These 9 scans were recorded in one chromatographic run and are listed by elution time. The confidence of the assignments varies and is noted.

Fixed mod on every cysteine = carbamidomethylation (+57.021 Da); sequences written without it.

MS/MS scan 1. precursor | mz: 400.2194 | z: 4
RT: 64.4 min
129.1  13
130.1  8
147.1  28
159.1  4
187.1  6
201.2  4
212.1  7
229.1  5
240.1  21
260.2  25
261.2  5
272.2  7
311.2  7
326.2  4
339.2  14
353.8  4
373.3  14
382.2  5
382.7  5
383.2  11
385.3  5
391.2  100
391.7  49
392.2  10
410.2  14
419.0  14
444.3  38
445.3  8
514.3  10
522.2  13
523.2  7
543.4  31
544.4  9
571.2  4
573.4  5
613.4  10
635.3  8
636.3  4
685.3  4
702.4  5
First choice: SPSLASQLQAAVAPEK with an M+1 precursor 95%
Modified residues: none | Chemical formula: C69H117N19O24 | Explained intensity: 26% | Taxon: Mus musculus | Residues whose order the peaks leave open: S1-L4, A5-Q9, A10-V12, P14-E15
Matched peaks: y1-H2O (129.1), y1 (147.1), y3 (373.3), b4 (385.3), y4 (444.3), y4 isotope (445.3), y5 or b6 (543.4), y7 (685.3)

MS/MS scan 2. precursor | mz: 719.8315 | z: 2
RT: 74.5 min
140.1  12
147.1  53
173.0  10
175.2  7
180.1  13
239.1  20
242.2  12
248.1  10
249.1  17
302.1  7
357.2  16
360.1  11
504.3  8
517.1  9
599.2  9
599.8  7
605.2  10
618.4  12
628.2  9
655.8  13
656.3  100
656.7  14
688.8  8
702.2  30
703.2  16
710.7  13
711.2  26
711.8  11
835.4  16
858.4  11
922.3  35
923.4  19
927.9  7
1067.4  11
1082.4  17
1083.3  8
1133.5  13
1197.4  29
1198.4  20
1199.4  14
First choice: AGLN[+0.9840]CSTETM[+15.9949]PIK 98%
Modified residues: deamidation on N4 and oxidation on M10 | Chemical formula: C58H99N15O23S2 | Explained intensity: 54% | Taxon: Mus musculus | Residues whose order the peaks leave open: A1-G2, N4-C5, T7-E8, M10-I12
Matched peaks: y1 (147.1), b3 (242.2), b4 or y3 (357.2), y4 (504.3), b5 (517.1), y10^2+ (599.2), y5 (605.2), y11^2+ (656.3), p-H2O^2+ (710.7), y7 (835.4), y8 (922.3), y8 isotope (923.4), y9 or b10 (1082.4), y10 (1197.4), y10 isotope (1198.4)

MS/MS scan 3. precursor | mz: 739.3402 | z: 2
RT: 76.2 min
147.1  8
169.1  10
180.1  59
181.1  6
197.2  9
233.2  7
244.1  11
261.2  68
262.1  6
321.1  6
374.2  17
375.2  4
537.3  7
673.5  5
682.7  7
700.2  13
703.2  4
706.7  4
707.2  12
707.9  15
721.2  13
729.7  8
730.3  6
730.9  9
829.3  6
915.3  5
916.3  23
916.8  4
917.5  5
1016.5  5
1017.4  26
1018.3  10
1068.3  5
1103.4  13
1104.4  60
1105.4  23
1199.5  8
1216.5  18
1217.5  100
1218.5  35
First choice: LM[+15.9949]LSTSEYSQ[+0.9840]SSK 95%
Modified residues: oxidation on M2 and deamidation on Q10 | Chemical formula: C61H100N14O26S | Explained intensity: 70% | Residues whose order the peaks leave open: S9-Q10
Matched peaks: y1 (147.1), a2 (233.2), b2-NH3 (244.1), b2 (261.2), y3 (321.1), b3 (374.2), b3 isotope (375.2), y5 (537.3), y12^2+ (682.7), y6 (700.2), p-H2O^2+ (730.3), y7 (829.3), y8 (916.3), y9 (1017.4), y9 isotope (1018.3), y10 (1104.4), y10 isotope (1105.4), y11-H2O (1199.5), a11 (1216.5), y11 (1217.5), y11 isotope (1218.5)

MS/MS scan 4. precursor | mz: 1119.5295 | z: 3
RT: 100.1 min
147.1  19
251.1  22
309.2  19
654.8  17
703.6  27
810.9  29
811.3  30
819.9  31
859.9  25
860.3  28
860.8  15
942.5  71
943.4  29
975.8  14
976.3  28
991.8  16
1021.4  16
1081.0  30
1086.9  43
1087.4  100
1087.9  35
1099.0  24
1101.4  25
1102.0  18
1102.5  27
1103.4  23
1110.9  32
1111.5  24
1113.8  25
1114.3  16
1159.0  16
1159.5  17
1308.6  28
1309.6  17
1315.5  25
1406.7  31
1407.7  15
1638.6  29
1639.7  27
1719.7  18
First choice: LHDDEAM[+15.9949]ETEKPLLPSQPTVS[+79.9663]PQASTPVSR 85%; or none of these 15%
Modified residues: oxidation on M7 and phosphorylation on S21 | Chemical formula: C139H227N38O54PS | Explained intensity: 52% | Taxon: Mus musculus | Residues whose order the peaks leave open: L1-H2, D3-K11, P12-L14, S16-Q17, P18-S21, P22-R30
Matched peaks: b2 (251.1), y13-H3PO4^2+ (654.8), y16-H3PO4^2+ or b14-H2O^2+ (810.9), y15^2+ (811.3), b14^2+ (819.9), y16^2+ or y24-H3PO4^3+ (860.3), y9 (942.5), y9 isotope (943.4), b17^2+ (976.3), y19^2+ (1021.4), p-H3PO4^3+ (1086.9), y21-H3PO4^2+ (1101.4), p-H2O^3+ (1113.8), b21-H3PO4^2+ (1159.0), y13-H3PO4 (1308.6), b11 (1315.5), y13 (1406.7), y13 isotope (1407.7), b14 (1638.6), b14 isotope (1639.7)

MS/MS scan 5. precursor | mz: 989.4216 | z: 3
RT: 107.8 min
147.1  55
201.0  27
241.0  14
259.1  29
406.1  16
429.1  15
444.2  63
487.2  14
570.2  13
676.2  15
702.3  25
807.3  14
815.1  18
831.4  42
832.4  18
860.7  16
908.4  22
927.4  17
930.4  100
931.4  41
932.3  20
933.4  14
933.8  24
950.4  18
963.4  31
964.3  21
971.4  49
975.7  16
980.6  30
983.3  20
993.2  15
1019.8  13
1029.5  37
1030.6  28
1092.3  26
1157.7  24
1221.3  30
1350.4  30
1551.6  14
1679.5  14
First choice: AEVEEEM[+15.9949]EEEEAEEEQVVEEEPTVK with an M+1 precursor 99%
Modified residues: oxidation on M7 | Chemical formula: C121H189N27O57S | Explained intensity: 62% | Taxon: Mus musculus | Residues whose order the peaks leave open: A1-E2, V3-E4, E5-E8, A12-E14, P22-V24
Matched peaks: y1 (147.1), b2 (201.0), b4 (429.1), y4 (444.2), y6 (702.3), y7 (831.4), y7 isotope (832.4), y8 (930.4), y8 isotope (931.4), b8 (963.4), b8 isotope (964.3), p-H2O^3+ (983.3), y9 (1029.5), y9 isotope (1030.6), b9 (1092.3), y10 (1157.7), b10 (1221.3), b11 (1350.4), b14 (1679.5)

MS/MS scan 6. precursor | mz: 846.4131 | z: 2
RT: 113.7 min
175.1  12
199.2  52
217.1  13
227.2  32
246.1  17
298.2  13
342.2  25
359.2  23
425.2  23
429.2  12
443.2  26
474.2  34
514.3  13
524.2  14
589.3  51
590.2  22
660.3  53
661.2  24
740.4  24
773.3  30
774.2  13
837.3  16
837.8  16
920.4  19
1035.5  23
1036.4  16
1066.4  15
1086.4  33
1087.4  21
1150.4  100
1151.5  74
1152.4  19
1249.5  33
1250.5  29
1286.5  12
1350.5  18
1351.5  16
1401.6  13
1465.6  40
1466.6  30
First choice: LLDTVDDM[+15.9949]LAN[+0.9840]DIAR 99%
Modified residues: oxidation on M8 and deamidation on N11 | Chemical formula: C70H118N18O28S | Explained intensity: 82% | Taxon: Mus musculus | Residues whose order the peaks leave open: none
Matched peaks: y1 (175.1), a2 (199.2), b2 (227.2), y2 (246.1), b3 (342.2), y3 (359.2), b4-H2O (425.2), b4 (443.2), y4 (474.2), a5 (514.3), b5-H2O (524.2), y5 (589.3), y5 isotope (590.2), y6 (660.3), y6 isotope (661.2), y7 (773.3), y7 isotope (774.2), p-H2O^2+ (837.3), y8 (920.4), y9 (1035.5), y9 isotope (1036.4), y10 (1150.4), y10 isotope (1151.5), y11 (1249.5), y11 isotope (1250.5), y12 (1350.5), y12 isotope (1351.5), y13 (1465.6), y13 isotope (1466.6)

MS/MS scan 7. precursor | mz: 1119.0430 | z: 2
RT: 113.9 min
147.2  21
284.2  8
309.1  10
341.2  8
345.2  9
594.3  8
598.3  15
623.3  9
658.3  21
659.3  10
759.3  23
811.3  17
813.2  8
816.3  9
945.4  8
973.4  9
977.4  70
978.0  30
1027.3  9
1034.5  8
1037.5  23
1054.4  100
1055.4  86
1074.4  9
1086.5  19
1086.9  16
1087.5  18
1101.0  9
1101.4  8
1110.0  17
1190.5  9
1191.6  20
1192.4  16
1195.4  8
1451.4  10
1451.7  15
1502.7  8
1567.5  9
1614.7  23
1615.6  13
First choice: GLLPNQYGQ[+0.9840]EVYDTPPM[+15.9949]AVK 80%; or none of these 20%
Matched peaks: y1 (147.2), b3 (284.2), b6 (623.3), y6 (658.3), y6 isotope (659.3), y7 (759.3), y17^2+ (977.4), y18^2+ (1034.5), y9 (1037.5), b10 (1101.4), p-H2O^2+ (1110.0), y13 (1451.7), y14 (1614.7), y14 isotope (1615.6)

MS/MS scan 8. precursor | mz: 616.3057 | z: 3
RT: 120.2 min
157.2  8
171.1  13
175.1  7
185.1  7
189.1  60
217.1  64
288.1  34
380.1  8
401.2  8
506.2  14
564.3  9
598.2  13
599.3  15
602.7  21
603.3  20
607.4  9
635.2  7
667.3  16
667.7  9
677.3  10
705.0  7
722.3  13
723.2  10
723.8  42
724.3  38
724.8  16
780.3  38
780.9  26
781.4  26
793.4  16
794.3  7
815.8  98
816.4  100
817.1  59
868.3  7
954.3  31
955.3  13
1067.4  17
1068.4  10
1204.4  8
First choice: no reliable match

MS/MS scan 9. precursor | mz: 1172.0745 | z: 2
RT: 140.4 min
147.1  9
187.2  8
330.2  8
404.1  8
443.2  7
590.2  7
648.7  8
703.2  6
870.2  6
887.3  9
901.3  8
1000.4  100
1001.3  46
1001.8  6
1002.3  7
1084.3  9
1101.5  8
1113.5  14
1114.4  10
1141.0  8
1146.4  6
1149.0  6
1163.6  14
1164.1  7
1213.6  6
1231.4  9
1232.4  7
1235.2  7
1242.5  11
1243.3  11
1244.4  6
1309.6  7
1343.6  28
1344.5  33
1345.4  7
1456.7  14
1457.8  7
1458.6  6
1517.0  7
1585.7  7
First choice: TLDLSN[+0.9840]NQLTEIPAELADCPK 45%; or TLDLSNNQ[+0.9840]LTEIPAELADCPK 35%; or TLDLSNN[+0.9840]QLTEIPAELADCPK 20%
Localization is not certain.
Taxon: Mus musculus
Matched peaks for the leading candidate: y1 (147.1), a2 (187.2), b3 (330.2), y3 (404.1), b4 (443.2), y5 (590.2), y6 (703.2), b8-NH3 (870.2), b8 (887.3), y9 or b9 (1000.4), b10-NH3 (1084.3), b10 (1101.5), y10 (1113.5), y10 isotope (1114.4), b11-NH3 (1213.6), y11 (1242.5), y11 isotope (1243.3), y12 or b12 (1343.6), y13 (1456.7), y13 isotope (1457.8)

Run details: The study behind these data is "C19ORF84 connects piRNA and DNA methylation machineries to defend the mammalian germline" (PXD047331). This one is from Mus musculus. The sample was digested using trypsin. Acquisition details: instrument Orbitrap Fusion Lumos, fragmentation HCD. Fragment m/z values are accurate only to about 0.5.